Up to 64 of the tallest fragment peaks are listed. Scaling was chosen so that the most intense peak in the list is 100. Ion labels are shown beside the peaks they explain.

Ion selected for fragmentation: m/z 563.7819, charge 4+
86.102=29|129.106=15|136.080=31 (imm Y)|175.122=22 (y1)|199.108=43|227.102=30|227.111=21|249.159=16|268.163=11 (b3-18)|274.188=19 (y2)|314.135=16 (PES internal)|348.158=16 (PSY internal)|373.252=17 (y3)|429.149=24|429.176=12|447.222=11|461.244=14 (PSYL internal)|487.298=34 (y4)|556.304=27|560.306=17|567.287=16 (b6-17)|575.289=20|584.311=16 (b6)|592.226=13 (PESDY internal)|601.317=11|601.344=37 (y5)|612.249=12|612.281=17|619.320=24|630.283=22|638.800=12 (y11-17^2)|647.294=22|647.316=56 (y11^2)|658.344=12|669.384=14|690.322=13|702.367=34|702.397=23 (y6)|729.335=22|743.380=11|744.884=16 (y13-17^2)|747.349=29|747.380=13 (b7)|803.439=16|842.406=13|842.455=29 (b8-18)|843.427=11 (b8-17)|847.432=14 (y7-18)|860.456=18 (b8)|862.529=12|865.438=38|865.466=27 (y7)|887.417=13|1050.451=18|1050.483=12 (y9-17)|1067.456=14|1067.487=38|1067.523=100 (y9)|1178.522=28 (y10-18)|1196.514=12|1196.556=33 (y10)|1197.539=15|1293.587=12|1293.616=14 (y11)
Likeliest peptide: VSVNPSYLVPESDYTNNVVR - 99%
PTMs: none; Error: -6.0 ppm; Bond coverage: 13 of 19; From protein: Protein-lysine 6-oxidase (LOX, P28300); Species: Homo sapiens; Measured neutral mass: 2251.098 Da

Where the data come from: Sample: Homo sapiens. Tryptic digest of 4 µg cell lysate injected directly on a 2 m, 100 µm i.d. monolithic silica C18 capillary column; 8 h gradient at 500 nL/min; TripleTOF 5600; UniProt search, 1% FDR. Proteolysis was carried out with trypsin. Measurements were performed with TripleTOF 5600 as the instrument.